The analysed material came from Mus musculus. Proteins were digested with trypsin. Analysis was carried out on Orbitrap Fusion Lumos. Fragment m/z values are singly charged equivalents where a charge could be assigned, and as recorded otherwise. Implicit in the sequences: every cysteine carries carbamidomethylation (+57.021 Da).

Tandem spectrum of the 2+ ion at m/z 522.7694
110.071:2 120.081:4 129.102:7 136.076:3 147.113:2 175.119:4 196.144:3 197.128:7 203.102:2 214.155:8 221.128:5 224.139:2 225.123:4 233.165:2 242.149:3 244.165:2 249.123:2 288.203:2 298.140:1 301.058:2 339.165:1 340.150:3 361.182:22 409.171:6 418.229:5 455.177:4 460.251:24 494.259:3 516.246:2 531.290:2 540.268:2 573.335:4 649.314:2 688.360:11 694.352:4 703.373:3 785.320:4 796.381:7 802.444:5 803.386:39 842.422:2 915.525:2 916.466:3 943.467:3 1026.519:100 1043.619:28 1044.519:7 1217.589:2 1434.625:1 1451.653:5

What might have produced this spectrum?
{"QLDS(+27.99)IVGER": "strong, 90%"}

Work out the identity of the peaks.
175.119 → y1
361.182 → y3
460.251 → y4
573.335 → y5
688.360 → y6
803.386 → y7
916.466 → y8
242.149 → b2
224.139 → b2-H2O
225.123 → b2-NH3
339.165 → b3-H2O
340.150 → b3-NH3
455.177 → b4-NH3
214.155 → a2